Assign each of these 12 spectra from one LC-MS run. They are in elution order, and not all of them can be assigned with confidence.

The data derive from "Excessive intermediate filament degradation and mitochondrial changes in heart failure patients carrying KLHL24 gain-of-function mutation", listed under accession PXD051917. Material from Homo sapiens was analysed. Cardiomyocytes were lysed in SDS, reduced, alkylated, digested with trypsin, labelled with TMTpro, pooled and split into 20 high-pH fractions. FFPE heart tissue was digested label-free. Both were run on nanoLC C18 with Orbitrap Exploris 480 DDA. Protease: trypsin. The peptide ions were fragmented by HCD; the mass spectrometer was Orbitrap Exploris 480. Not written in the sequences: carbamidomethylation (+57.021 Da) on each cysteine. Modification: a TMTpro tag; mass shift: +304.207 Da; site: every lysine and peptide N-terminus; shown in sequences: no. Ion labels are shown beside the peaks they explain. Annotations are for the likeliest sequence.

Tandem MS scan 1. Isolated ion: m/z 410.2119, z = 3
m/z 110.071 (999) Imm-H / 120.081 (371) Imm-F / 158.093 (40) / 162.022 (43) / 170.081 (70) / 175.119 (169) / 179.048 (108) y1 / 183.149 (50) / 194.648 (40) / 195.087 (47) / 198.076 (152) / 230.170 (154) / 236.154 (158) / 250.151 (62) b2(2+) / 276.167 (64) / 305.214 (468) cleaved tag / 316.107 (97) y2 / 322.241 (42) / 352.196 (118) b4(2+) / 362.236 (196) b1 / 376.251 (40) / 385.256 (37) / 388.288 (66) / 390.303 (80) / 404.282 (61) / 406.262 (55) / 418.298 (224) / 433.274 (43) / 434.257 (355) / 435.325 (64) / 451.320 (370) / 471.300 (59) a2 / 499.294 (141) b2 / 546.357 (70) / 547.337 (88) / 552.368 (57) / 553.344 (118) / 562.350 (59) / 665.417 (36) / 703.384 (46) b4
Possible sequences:
1) GHFGPIHC - 95%
Calculated mass: 1227.6144 Da; Cleavages seen: 5 of 7; Source protein: Serine-threonine kinase receptor-associated protein (STRAP, Q9Y3F4); Position in protein: 263-270; Residues the ladder does not order: F3-G4, P5-I6

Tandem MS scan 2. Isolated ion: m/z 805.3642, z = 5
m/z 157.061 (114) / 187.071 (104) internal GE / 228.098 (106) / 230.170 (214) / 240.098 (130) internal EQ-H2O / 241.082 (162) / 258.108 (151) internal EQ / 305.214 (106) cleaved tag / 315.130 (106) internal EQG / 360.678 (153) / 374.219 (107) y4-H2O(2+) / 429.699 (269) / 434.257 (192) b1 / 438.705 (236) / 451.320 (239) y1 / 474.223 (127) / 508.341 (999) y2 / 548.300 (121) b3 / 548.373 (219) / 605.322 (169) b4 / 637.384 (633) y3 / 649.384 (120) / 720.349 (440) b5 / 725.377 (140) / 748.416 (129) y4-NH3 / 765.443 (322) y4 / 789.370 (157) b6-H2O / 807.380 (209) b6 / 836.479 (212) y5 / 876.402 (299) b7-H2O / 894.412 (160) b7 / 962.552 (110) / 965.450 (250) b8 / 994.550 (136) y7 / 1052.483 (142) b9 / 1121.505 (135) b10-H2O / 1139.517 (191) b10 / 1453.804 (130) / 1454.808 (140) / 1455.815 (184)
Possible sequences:
1) EGGGDSSASSPTEEEQEQGEIGACSDEGTAQEGK via the M+1 peak - 90%
Calculated mass: 4020.7747 Da; Cleavages seen: 15 of 33; Source protein: MARCKS-related protein (MARCKSL1, P49006); Position in protein: 111-144; Residues the ladder does not order: P11-E27, G28-T29

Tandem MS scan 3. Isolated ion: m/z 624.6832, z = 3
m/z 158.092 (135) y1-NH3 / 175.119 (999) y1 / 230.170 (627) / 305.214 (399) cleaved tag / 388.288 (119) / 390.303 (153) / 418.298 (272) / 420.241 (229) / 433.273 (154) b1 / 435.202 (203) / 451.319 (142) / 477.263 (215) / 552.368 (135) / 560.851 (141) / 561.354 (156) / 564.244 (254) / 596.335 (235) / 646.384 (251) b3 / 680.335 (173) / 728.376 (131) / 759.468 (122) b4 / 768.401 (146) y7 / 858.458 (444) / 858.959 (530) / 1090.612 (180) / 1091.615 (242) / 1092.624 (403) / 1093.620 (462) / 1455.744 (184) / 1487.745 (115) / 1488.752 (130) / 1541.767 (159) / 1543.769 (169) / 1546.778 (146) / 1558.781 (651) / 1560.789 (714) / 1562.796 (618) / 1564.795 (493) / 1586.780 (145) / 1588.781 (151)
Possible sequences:
1) QVNIVGTSPPSQPSR via the M+1 peak - 70%

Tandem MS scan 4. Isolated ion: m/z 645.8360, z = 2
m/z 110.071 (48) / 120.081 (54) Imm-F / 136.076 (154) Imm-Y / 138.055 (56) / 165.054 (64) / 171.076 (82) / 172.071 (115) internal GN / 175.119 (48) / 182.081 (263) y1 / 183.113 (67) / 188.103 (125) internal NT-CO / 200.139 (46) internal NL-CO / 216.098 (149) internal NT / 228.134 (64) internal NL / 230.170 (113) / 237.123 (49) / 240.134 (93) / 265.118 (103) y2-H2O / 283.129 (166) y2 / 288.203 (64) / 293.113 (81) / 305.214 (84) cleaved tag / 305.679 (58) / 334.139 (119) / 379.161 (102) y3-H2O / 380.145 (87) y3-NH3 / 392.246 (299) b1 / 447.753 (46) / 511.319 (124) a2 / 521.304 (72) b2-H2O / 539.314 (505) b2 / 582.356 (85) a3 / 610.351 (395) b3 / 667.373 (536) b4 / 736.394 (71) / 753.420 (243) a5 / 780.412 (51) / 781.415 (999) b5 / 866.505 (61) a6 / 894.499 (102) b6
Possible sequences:
1) SFAGNLNTY - 99%
Calculated mass: 1289.6577 Da; Cleavages seen: 8 of 8; Source protein: ATP-dependent 6-phosphofructokinase, platelet type (PFKP, Q01813); Position in protein: 386-394; Residues the ladder does not order: none

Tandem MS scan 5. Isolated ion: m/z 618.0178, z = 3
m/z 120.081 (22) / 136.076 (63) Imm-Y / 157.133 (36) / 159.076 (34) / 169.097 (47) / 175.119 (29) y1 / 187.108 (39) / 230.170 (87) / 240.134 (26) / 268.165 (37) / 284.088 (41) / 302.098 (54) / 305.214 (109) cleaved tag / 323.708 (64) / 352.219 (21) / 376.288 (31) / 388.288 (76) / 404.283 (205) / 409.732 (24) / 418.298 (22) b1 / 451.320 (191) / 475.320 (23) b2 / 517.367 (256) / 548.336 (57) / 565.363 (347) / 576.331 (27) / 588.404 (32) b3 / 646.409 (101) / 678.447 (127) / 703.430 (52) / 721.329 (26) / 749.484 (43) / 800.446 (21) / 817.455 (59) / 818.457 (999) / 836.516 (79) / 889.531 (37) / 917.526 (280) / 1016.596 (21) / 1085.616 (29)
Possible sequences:
1) IGIIDGEYVVNPTR via the M+2 peak - 25%
2) VGNEVATGTGPNK - 10%

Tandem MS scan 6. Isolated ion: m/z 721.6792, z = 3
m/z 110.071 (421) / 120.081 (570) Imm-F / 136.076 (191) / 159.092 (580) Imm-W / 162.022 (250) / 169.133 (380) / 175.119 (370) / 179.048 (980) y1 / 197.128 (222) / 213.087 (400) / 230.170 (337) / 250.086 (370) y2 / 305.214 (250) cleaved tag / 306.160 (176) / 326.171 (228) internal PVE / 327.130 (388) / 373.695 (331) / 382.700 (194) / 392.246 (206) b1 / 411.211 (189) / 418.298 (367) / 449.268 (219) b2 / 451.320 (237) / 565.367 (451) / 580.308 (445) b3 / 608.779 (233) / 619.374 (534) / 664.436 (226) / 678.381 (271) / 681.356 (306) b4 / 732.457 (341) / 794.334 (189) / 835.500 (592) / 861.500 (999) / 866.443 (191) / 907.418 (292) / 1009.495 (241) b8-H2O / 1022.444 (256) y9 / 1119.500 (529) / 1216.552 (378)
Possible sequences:
1) SGMTTGSTLPVEGGFWAC via the M+1 peak - 90%
Calculated mass: 2161.0145 Da; Cleavages seen: 7 of 17; Source protein: L-xylulose reductase (DCXR, Q7Z4W1); Position in protein: 227-244; Residues the ladder does not order: T5-L9, P10-W16

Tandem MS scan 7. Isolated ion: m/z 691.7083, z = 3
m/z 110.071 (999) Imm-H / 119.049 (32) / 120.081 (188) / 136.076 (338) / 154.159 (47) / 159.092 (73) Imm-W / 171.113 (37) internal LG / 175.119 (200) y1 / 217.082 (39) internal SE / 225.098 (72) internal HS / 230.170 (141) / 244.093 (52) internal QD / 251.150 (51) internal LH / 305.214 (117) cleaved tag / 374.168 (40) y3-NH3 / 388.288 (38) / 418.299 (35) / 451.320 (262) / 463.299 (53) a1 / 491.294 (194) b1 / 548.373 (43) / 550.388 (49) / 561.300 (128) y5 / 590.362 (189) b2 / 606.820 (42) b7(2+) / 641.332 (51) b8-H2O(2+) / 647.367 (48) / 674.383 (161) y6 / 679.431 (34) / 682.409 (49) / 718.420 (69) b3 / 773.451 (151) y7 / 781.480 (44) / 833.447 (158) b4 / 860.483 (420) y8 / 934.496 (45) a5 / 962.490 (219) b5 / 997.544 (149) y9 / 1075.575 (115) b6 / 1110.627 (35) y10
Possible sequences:
1) WVQDELHSVLGLSER via the M+1 peak - 99%
Calculated mass: 2071.1023 Da; Cleavages seen: 11 of 14; Source protein: Pre-mRNA-splicing factor ATP-dependent RNA helicase DHX16 (DHX16, O60231); Position in protein: 10-24; Residues the ladder does not order: G11-E14

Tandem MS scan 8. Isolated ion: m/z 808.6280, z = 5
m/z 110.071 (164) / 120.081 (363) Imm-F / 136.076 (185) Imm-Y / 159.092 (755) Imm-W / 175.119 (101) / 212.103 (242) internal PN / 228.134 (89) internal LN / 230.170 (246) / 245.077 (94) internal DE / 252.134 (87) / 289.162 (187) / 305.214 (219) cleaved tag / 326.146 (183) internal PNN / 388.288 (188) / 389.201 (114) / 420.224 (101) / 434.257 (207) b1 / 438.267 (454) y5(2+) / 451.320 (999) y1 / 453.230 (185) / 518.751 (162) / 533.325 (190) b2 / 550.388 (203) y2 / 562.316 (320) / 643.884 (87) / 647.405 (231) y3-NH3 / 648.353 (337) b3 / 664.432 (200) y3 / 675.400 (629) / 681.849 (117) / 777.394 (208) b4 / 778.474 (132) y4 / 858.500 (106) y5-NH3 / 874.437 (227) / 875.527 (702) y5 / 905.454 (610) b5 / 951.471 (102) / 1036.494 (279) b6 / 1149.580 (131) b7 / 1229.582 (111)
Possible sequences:
1) EVDEQMLNVQNKN(+0.98)SSYFVEWIPNNVK via the M+1 peak - 40%
2) EVDEQMLNVQN(+0.98)KNSSYFVEWIPNNVK via the M+1 peak - 35%
3) EVDEQMLNVQ(+0.98)NKNSSYFVEWIPNNVK via the M+1 peak - 10%

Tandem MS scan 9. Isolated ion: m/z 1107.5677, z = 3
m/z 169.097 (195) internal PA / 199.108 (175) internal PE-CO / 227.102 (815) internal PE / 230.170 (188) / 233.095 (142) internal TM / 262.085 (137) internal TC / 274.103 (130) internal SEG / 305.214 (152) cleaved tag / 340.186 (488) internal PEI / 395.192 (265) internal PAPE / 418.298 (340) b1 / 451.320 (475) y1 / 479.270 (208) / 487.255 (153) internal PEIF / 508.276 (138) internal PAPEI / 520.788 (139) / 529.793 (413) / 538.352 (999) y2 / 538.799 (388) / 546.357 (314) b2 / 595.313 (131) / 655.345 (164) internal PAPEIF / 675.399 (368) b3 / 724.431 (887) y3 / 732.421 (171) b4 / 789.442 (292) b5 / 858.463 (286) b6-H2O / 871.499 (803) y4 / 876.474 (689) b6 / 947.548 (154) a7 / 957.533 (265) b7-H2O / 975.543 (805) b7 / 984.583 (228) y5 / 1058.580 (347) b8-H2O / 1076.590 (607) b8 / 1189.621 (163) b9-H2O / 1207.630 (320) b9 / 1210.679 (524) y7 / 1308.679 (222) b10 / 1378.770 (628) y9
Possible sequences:
1) LQEGGSVTMTCSSEGLPAPEIFWSK via the M+1 peak - 99%
Calculated mass: 3318.6761 Da; Cleavages seen: 17 of 24; Source protein: Vascular cell adhesion protein 1 (VCAM1, P19320); Position in protein: 236-260; Residues the ladder does not order: C11-L16, P17-A18, P19-E20

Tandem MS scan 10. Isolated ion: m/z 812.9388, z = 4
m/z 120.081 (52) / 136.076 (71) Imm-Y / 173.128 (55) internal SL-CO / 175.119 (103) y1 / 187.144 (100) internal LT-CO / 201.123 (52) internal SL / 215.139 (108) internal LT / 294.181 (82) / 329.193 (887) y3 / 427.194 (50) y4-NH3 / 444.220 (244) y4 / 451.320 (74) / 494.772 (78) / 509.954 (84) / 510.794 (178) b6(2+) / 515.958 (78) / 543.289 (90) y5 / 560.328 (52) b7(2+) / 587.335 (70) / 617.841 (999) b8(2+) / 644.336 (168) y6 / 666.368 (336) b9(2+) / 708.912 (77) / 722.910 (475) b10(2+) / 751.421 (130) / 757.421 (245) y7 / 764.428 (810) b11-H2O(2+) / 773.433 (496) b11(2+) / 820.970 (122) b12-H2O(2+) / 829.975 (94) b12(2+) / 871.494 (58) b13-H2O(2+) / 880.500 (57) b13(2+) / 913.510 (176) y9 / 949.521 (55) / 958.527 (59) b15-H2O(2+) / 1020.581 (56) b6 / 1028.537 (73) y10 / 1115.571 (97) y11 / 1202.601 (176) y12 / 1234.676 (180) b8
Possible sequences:
1) YRIPADVDPLTITSSLSSDGVLTVN(+0.98)GPR - 99%
Calculated mass: 3247.7261 Da; Cleavages seen: 18 of 27; Source protein: Alpha-crystallin B chain (CRYAB, P02511); Position in protein: 122-149; Residues the ladder does not order: Y1-D6, S14-L16, G20-V21, G26-P27

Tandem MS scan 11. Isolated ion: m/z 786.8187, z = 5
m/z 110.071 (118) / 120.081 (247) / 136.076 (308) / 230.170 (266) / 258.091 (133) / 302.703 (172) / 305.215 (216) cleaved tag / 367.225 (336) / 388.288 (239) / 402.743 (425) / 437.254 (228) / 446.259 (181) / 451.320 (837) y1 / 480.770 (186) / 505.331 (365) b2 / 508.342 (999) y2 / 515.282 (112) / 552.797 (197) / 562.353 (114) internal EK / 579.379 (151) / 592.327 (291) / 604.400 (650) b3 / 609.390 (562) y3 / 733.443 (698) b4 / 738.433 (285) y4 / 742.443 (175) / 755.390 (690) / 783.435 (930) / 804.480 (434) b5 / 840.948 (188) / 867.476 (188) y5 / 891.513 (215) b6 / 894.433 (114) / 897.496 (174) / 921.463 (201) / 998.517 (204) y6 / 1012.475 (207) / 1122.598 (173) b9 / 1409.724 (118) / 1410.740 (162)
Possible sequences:
1) SLVEASSSGVSVLSLCEKGDAMIMEETGK via the M+3 peak - 90%
Calculated mass: 3926.0508 Da; Cleavages seen: 12 of 28; Source protein: Proliferation-associated protein 2G4 (PA2G4, Q9UQ80); Position in protein: 34-62; Residues the ladder does not order: S1-L2, S7-G9, V10-I23

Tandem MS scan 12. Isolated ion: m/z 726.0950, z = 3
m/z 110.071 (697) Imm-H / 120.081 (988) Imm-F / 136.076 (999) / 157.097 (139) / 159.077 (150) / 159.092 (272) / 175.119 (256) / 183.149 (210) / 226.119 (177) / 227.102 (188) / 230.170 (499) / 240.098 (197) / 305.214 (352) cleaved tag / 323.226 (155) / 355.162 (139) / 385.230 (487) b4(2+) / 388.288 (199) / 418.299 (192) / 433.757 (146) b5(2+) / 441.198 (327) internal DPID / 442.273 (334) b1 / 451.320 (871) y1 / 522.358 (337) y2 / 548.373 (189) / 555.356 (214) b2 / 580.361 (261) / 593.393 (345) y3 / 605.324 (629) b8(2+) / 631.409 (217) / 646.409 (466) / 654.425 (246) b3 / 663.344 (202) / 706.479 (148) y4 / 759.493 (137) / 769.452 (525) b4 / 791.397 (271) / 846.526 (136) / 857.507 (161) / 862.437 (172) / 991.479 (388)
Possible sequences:
1) HLVDPIDDLFLAAK via the M+1 peak - 99%
Calculated mass: 2174.2596 Da; Cleavages seen: 10 of 13; Source protein: D-glutamate cyclase, mitochondrial (DGLUCY, Q7Z3D6); Position in protein: 455-468; Residues the ladder does not order: I6-D8, L9-F10